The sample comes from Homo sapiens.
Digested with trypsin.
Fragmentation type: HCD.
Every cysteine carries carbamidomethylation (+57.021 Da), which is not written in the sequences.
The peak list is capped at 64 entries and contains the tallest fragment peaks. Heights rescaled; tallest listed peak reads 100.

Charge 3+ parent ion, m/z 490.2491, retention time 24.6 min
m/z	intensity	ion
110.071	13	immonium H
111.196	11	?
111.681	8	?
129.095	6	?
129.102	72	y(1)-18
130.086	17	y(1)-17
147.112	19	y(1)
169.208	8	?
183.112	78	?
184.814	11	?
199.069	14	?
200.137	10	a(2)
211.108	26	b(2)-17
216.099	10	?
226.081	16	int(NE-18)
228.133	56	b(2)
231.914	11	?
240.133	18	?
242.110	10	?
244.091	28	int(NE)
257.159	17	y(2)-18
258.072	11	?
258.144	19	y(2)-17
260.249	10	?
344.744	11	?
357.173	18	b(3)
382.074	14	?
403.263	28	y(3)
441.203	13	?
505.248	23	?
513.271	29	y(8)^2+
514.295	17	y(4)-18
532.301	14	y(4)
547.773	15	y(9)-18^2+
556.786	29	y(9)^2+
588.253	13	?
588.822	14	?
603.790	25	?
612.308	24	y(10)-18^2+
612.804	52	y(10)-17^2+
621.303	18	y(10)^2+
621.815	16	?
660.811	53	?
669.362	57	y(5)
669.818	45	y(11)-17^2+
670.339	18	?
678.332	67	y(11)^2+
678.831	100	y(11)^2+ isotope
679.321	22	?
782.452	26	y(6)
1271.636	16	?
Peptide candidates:
- LNESNELHEKQK (very high)
Modified residues: none
Molecular formula: C61H101N19O23
Protein: Coiled-coil domain-containing protein 158 (CCDC158, Q5M9N0)
Protein positions: 94-105
Species: Homo sapiens
Observed mass: 1467.725 Da
Residues the ladder does not order: N5-E6, K10-Q11